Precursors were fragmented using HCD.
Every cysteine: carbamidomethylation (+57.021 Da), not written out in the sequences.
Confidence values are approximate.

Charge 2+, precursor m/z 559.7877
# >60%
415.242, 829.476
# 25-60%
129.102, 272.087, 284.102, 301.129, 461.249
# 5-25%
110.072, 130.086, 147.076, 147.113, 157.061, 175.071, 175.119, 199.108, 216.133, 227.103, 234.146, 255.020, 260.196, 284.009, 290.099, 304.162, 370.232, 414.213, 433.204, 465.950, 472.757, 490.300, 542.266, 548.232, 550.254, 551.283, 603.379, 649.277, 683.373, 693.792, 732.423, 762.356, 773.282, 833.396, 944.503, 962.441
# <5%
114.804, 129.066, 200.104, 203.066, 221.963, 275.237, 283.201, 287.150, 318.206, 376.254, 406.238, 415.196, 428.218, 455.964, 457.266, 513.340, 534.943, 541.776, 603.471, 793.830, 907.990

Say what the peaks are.
147.113 y1 +K, 376.254 y3 +TK, 490.300 y4 +N, 603.379 y5 +I, 732.423 y6 +E, 829.476 y7 +P, 415.242 y7 2+, 944.503 y8 +D, 472.757 y8 2+, 175.071 b2 +SS, 290.099 b3 +D, 129.102 y1-H2O, 130.086 y1-NH3, 406.238 y7-H2O 2+, 157.061 b2-H2O, 272.087 b3-H2O, 147.076 a2, 199.108 internal-PE-CO, 203.066 internal-SD, 227.103 internal-PE, 683.373 internal-PEINTK

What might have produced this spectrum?
SSDPEINTKK
Reliability: 99%
Runners-up: none close